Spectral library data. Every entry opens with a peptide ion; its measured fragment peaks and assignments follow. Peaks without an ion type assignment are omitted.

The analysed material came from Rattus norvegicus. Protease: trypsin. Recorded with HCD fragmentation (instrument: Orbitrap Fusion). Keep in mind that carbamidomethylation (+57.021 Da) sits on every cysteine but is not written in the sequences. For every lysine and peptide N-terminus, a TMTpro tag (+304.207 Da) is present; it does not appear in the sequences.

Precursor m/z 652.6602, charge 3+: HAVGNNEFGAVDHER
120.081 ... 137 imm F;
143.118 ... 73 internal AV-28;
158.092 ... 32 y1-17;
171.113 ... 32 internal AV;
172.072 ... 57 internal GN;
175.119 ... 379 y1;
205.097 ... 48 internal FG;
216.098 ... 27 internal NE-28;
221.114 ... 21 y3^2+;
221.640 ... 489 b1^2+;
225.098 ... 29 internal DH-28;
226.082 ... 65 internal NE-18;
229.093 ... 43 internal NN;
239.114 ... 25 internal HE-28;
244.093 ... 49 internal NE;
249.098 ... 28 internal HE-18;
253.093 ... 88 internal DH;
257.159 ... 326 b2^2+;
267.109 ... 77 internal HE;
276.134 ... 21 internal FGA;
286.114 ... 39 internal GNN;
304.161 ... 78 y2;
305.214 ... 109 intact tag;
306.693 ... 120 b3^2+;
328.161 ... 23 y5^2+;
335.203 ... 114 b4^2+;
382.135 ... 47 internal DHE;
385.183 ... 20 internal VGNN;
392.224 ... 137 b5^2+;
414.278 ... 289 a1;
415.157 ... 25 internal GNNE;
424.194 ... 67 y3-17;
440.242 ... 24 b6-18^2+;
440.733 ... 93 b6-17^2+;
441.220 ... 959 y3;
442.273 ... 999 b1;
449.246 ... 141 b6^2+;
485.315 ... 88 a2;
505.254 ... 63 b7-17^2+;
513.310 ... 861 b2;
513.768 ... 93 b7^2+;
539.221 ... 42 y4-17;
556.247 ... 158 y4;
584.384 ... 75 a3;
612.379 ... 294 b3;
655.316 ... 131 y5;
669.400 ... 84 b4;
726.353 ... 96 y6;
765.364 ... 52 y7-18;
766.349 ... 33 y7-17;
783.374 ... 444 y7;
783.438 ... 79 b5;
897.487 ... 22 b6;
912.433 ... 25 y8-18;
913.414 ... 21 y8-17;
930.443 ... 244 y8;
1041.475 ... 45 y9-18;
1059.485 ... 42 y9;
1327.570 ... 23 y12-17
How sure: 99%

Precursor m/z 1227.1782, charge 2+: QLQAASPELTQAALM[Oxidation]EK
227.103 ... 83 internal PE;
305.214 ... 238 intact tag;
340.186 ... 52 internal PEL;
405.277 ... 200 a1;
433.273 ... 999 b1;
451.320 ... 420 y1;
518.363 ... 130 a2;
546.357 ... 423 b2;
580.362 ... 205 y2;
646.420 ... 101 a3;
663.400 ... 267 y3-64;
674.416 ... 581 b3;
717.458 ... 53 a4;
727.399 ... 82 y3;
728.426 ... 58 b4-17;
745.453 ... 467 b4;
776.484 ... 176 y4-64;
788.493 ... 65 a5;
816.490 ... 416 b5;
847.521 ... 183 y5-64;
875.525 ... 62 a6;
885.509 ... 137 b6-18;
903.522 ... 397 b6;
918.557 ... 109 y6-64;
1046.612 ... 70 y7-64;
1129.615 ... 67 b8;
1486.835 ... 83 y11-64;
1573.868 ... 55 y12-64
How sure: 99%

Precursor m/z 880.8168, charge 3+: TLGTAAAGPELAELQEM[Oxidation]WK
155.081 ... 292 internal GP;
173.092 ... 37 internal TA;
185.128 ... 72 internal LA;
199.108 ... 234 internal PE-28;
201.087 ... 80 internal AE;
212.103 ... 44 internal GTA-18;
215.139 ... 43 internal EL-28;
225.123 ... 57 internal EL-18;
226.119 ... 76 internal AGP;
227.103 ... 808 internal PE;
230.114 ... 37 internal GTA;
242.150 ... 63 internal LQ;
243.134 ... 65 internal EL;
244.129 ... 41 internal TAA;
258.108 ... 45 internal QE;
284.124 ... 461 internal GPE;
301.150 ... 37 internal GTAA;
305.214 ... 254 intact tag;
314.171 ... 96 internal ELA;
340.186 ... 283 internal PEL;
355.161 ... 157 internal AGPE;
378.267 ... 65 a1;
397.208 ... 63 internal GPEL;
406.262 ... 424 b1;
411.223 ... 62 internal PELA;
451.320 ... 538 y1;
501.336 ... 64 b2-18;
519.346 ... 283 b2;
540.265 ... 58 internal PELAE;
576.367 ... 219 b3;
620.372 ... 146 y2-17;
637.399 ... 404 y2;
649.420 ... 90 a4;
659.404 ... 183 b4-18;
677.415 ... 421 b4;
730.442 ... 166 b5-18;
748.453 ... 701 b5;
791.494 ... 63 a6;
801.479 ... 57 b6-18;
819.489 ... 999 b6;
849.479 ... 93 y4-64;
862.531 ... 42 a7;
872.516 ... 53 b7-18;
890.526 ... 920 b7;
929.539 ... 39 b8-18;
947.548 ... 913 b8;
977.537 ... 63 y5-64;
1090.620 ... 103 y6-64;
1173.643 ... 168 b10;
1219.663 ... 39 y7-64;
1220.666 ... 40 y7-64 isotope;
1290.700 ... 56 y8-64
How sure: 90%

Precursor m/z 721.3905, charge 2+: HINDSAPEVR
157.108 ... 25 y1-18;
158.092 ... 72 y1-17;
175.119 ... 340 y1;
199.108 ... 45 internal PE-28;
227.103 ... 204 internal PE;
257.161 ... 110 y2-17;
274.187 ... 722 y2;
298.140 ... 17 internal APE;
305.214 ... 156 intact tag;
326.171 ... 97 internal PEV;
414.278 ... 249 a1;
427.228 ... 79 b5-18^2+;
436.233 ... 32 b5^2+;
442.273 ... 423 b1;
462.746 ... 52 b6-18^2+;
471.751 ... 22 b6^2+;
483.256 ... 216 y4-17;
500.282 ... 156 y4;
527.362 ... 61 a2;
555.357 ... 123 b2;
571.319 ... 94 y5;
640.341 ... 58 y6-18;
658.351 ... 999 y6;
669.400 ... 53 b3;
755.370 ... 22 y7-18;
756.351 ... 17 y7-17;
773.378 ... 56 y7;
784.427 ... 174 b4;
853.448 ... 42 b5-18;
870.394 ... 32 y8-17;
871.458 ... 66 b5;
887.421 ... 103 y8;
914.502 ... 36 a6;
924.487 ... 36 b6-18;
942.495 ... 73 b6;
1000.506 ... 152 y9;
1168.594 ... 29 b8
How sure: 99%